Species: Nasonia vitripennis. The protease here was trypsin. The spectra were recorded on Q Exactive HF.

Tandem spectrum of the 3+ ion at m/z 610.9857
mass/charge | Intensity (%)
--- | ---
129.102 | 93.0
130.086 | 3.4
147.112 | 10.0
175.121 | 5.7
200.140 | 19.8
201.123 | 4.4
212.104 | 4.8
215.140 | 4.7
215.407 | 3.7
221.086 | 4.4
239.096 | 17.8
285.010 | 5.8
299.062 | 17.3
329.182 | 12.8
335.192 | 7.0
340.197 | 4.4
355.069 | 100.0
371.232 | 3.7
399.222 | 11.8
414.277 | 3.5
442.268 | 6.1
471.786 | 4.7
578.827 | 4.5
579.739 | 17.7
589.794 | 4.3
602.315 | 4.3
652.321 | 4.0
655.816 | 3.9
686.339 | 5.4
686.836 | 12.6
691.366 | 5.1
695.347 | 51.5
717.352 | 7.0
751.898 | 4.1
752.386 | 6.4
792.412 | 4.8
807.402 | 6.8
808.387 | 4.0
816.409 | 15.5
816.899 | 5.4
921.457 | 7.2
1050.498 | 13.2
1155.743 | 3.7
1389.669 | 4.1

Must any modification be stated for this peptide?
Nope.

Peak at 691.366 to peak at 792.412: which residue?
With a residue mass of 101.048, threonine (T) matches the gap of 101.046.

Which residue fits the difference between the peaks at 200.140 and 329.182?
The distance between the peaks is 129.042, which fits the residue mass of glutamate (E), 129.043.

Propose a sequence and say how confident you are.
#1 AKEIPNKEETENISTK - 99%

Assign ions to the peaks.
147.112 -> y1, 335.192 -> y3, 691.366 -> y6, 792.412 -> y7, 921.457 -> y8, 1050.498 -> y9, 589.794 -> y10(2+), 1389.669 -> y12, 695.347 -> y12(2+), 751.898 -> y13(2+), 816.409 -> y14(2+), 200.140 -> b2, 329.182 -> b3, 442.268 -> b4, 129.102 -> y1-H2O, 130.086 -> y1-NH3, 686.339 -> y12-H2O(2+), 686.836 -> y12-NH3(2+), 807.402 -> y14-H2O(2+), 340.197 -> PNK internal, 371.232 -> KEI internal

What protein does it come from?
Alpha-taxilin (100122664, A0A7M7M1W5), residues 440 to 455.

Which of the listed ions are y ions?
y1, y3, y6, y7, y8, y9, y10, y12, y13 and y14.

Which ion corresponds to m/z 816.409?
The ion y14(2+) gives the peak at m/z 816.409; it corresponds to the last 14 residues (EIPNKEETENISTK), charge 2+.